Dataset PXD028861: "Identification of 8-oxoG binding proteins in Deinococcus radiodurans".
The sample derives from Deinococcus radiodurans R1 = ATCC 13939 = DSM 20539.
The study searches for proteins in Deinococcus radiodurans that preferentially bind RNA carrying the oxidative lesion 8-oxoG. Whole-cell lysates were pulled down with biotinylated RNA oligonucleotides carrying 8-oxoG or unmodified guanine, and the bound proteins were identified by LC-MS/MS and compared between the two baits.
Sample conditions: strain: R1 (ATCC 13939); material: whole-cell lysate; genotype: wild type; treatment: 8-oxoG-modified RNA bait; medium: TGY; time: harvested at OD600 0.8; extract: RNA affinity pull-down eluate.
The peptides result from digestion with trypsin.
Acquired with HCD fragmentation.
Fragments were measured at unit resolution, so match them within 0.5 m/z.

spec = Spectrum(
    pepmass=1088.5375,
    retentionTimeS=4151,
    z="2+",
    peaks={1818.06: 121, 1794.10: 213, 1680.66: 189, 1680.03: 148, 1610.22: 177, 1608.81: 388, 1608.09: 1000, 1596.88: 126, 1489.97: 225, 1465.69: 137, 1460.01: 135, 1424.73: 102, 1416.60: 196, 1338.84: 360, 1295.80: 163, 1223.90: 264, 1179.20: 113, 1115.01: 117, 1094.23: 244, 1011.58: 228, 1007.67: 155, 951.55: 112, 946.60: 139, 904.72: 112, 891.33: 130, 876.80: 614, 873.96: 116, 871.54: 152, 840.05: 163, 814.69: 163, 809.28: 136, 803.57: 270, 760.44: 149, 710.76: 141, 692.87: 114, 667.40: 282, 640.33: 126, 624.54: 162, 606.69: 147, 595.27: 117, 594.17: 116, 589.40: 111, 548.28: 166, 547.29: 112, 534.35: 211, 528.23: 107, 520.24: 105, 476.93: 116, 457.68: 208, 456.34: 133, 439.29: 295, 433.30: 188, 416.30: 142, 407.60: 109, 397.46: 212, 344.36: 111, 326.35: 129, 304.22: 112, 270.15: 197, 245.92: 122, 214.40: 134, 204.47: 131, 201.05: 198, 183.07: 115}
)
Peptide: LGVIDAPGDDYEKGQMQLAR
Chance of being right: 90%
Calculated mass: 2175.0630 Da | Bonds covered: 8 of 19 | Observed mass: 2175.060 Da | Order taken from the database: L1-V3, P7-D9, Y11-K13, G14-Q17, L18-R20
Peak identities: 803.57 -> y7, 1223.90 -> y10, 1338.84 -> y11, 1608.09 -> y14, 840.05 -> y15++, 1794.10 -> y16, 270.15 -> b3, 1818.06 -> b17